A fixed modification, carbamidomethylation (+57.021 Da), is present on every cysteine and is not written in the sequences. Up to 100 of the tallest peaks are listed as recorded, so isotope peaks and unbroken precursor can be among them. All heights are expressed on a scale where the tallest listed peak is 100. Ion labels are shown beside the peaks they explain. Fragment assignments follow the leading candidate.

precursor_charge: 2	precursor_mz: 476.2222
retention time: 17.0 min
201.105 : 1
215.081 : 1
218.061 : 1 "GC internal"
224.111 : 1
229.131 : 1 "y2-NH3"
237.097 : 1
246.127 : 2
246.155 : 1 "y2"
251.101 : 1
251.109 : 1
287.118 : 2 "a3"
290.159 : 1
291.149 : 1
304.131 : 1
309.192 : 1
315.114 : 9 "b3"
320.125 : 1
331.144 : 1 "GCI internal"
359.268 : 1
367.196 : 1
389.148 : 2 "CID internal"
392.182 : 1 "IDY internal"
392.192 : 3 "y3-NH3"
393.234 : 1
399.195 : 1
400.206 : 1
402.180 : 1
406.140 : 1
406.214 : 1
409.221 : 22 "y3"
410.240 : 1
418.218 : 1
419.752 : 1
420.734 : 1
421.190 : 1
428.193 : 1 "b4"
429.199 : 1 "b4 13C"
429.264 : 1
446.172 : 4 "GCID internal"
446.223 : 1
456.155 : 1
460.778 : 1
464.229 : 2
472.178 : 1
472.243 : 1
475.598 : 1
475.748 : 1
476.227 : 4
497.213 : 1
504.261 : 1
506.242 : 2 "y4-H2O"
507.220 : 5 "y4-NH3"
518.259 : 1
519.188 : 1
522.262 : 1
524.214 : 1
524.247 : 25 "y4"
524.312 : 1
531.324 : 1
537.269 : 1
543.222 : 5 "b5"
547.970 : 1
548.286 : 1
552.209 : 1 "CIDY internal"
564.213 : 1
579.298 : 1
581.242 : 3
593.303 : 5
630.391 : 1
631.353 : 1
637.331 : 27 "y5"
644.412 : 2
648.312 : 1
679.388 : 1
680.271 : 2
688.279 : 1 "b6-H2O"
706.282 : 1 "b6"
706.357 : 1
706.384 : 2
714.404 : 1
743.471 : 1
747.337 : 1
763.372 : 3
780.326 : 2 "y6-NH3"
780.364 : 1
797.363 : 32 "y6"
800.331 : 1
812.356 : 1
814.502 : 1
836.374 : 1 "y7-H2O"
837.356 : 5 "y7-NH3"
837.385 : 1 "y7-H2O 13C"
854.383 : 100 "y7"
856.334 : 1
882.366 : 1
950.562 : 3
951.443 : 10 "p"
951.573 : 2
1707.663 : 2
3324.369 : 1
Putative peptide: PGCIDYAR (high)
Modified residues: only the fixed ones | Theoretical neutral mass: 950.4280 Da | Precursor mass error: +1.9 ppm | Intensity explained: 77% | Bond coverage: 6 of 7 | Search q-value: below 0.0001 | Observed mass: 950.430 Da | Order taken from the database: A7-R8

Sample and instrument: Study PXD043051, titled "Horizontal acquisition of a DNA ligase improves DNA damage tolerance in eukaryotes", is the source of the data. Species sampled: Adineta vaga. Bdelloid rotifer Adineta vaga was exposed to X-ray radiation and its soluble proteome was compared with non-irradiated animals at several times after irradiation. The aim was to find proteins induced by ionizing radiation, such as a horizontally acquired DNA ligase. The digestion used trypsin. Instrument | timsTOF Pro.